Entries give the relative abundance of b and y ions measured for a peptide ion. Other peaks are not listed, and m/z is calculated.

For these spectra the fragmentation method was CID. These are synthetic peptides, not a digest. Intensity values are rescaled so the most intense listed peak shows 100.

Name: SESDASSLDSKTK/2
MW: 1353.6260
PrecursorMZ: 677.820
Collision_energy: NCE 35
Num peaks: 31
217.082 11 b2
248.160 6 y2
304.114 4 b3
346.203 1 y6 2+
376.255 3 y3
389.719 1 y7 2+
419.141 9 b4
433.235 1 y8 2+
463.287 26 y4
468.753 9 y9 2+
490.178 9 b5
526.267 9 y10 2+
554.244 3 b11 2+
569.783 100 y11 2+
577.210 7 b6
578.314 23 y5
604.768 3 b12 2+
634.304 11 y12 2+
664.242 4 b7
691.398 13 y6
777.326 4 b8
778.430 36 y7
865.463 61 y8
892.353 10 b9
936.500 35 y9
979.385 2 b10
1051.527 15 y10
1107.480 5 b11
1138.559 30 y11
1208.528 11 b12
1267.601 1 y12

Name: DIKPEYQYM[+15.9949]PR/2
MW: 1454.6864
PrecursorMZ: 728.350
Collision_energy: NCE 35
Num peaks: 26
229.118 1 b2
272.172 2 y2
292.158 1 b5 2+
357.213 2 b3
419.207 1 y3
437.200 1 y6 2+
454.266 1 b4
519.251 1 b8 2+
550.247 11 y8 2+
582.270 7 y4
583.309 3 b5
592.768 1 b9 2+
614.295 40 y9 2+
641.295 1 b10 2+
670.837 55 y10 2+
710.329 8 y5
746.372 1 b6
873.392 6 y6
874.430 3 b7
1002.435 2 y7
1037.494 1 b8
1099.488 100 y8
1184.529 2 b9
1227.583 1 y9
1281.582 1 b10
1340.667 1 y10

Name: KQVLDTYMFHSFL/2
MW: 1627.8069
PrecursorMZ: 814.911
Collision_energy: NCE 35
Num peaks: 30
257.161 2 b2
279.170 1 y2
343.198 2 b6 2+
356.229 7 b3
366.202 2 y3
391.189 1 y6 2+
469.313 9 b4
490.250 1 b8 2+
503.261 19 y4
523.244 1 y8 2+
563.784 2 b9 2+
584.340 29 b5
632.313 59 b10 2+
637.300 2 y10 2+
650.330 18 y5
675.829 83 b11 2+
685.388 14 b6
749.363 100 b12 2+
781.370 16 y6
848.451 15 b7
944.433 10 y7
979.492 21 b8
1045.481 25 y8
1126.560 39 b9
1160.508 22 y9
1263.619 12 b10
1273.592 18 y10
1350.651 2 b11
1372.661 15 y11
1500.719 10 y12

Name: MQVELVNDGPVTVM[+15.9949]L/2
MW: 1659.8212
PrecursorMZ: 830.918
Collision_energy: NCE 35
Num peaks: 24
260.106 1 b2
279.137 14 y2
359.175 3 b3
378.206 6 y3
479.253 16 y4
488.217 5 b4
578.322 1 y5
601.301 19 b5
675.375 8 y6
700.370 100 b6
732.396 17 y7
814.413 8 b7
847.423 7 y8
929.440 17 b8
961.466 90 y9
986.461 5 b9
1060.534 18 y10
1083.514 1 b10
1173.618 7 y11
1182.582 41 b11
1283.630 9 b12
1302.661 5 y12
1382.698 23 b13
1401.729 1 y13

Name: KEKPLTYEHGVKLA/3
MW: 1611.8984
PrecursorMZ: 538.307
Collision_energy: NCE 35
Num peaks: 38
166.121 1 y3 2+
193.624 1 b3 2+
203.139 14 y2
242.150 3 b4 2+
244.166 1 y5 2+
258.145 8 b2
298.692 1 b5 2+
312.695 38 y6 2+
331.234 17 y3
349.216 1 b6 2+
377.216 5 y7 2+
386.240 13 b3
430.302 10 y4
458.748 10 y8 2+
483.293 1 b4
487.324 37 y5
495.269 19 b8 2+
563.798 45 b9 2+
565.814 1 y10 2+
592.309 13 b10 2+
596.377 3 b5
614.340 50 y11 2+
624.383 41 y6
641.843 71 b11 2+
678.388 66 y12 2+
697.424 41 b6
705.891 100 b12 2+
742.909 91 y13 2+
753.425 18 y7
762.433 21 b13 2+
860.488 6 b7
916.489 7 y8
989.530 12 b8
1017.536 4 y9
1126.589 1 b9
1130.620 1 y10
1183.611 1 b10
1227.673 9 y11

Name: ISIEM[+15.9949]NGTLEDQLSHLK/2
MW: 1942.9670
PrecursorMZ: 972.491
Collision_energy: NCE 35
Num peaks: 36
314.207 2 b3
397.256 10 y3
443.250 8 b4
484.288 30 y4
485.254 10 y8 2+
541.796 5 y9 2+
590.285 5 b5
592.320 3 y10 2+
597.372 19 y5
704.328 7 b6
725.430 41 y6
751.369 24 y13 2+
761.350 6 b7
815.891 37 y14 2+
840.457 59 y7
842.896 13 b15 2+
862.398 5 b8
872.433 38 y15 2+
899.438 13 b16 2+
915.949 29 y16 2+
975.482 3 b9
1082.584 49 y9
1104.524 7 b10
1183.632 35 y10
1219.551 21 b11
1240.653 100 y11
1347.610 6 b12
1354.696 46 y12
1460.694 10 b13
1501.732 19 y13
1547.726 3 b14
1630.774 5 y14
1684.785 9 b15
1743.858 1 y15
1797.869 37 b16
1830.890 1 y16

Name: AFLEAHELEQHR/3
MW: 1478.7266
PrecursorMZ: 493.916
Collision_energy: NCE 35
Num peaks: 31
175.119 1 y1
219.113 7 b2
220.622 1 y3 2+
285.143 1 y4 2+
312.178 1 y2
332.197 2 b3
341.685 1 y5 2+
399.693 1 b7 2+
406.206 1 y6 2+
440.236 1 y3
456.235 1 b8 2+
461.239 1 b4
474.736 1 y7 2+
510.254 7 y8 2+
520.756 1 b9 2+
532.277 1 b5
569.279 1 y4
574.776 13 y9 2+
584.785 1 b10 2+
631.318 100 y10 2+
653.315 1 b11 2+
669.336 1 b6
682.363 1 y5
704.852 6 y11 2+
798.378 1 b7
811.406 1 y6
911.462 1 b8
948.465 1 y7
1019.502 1 y8
1040.505 1 b9
1168.563 1 b10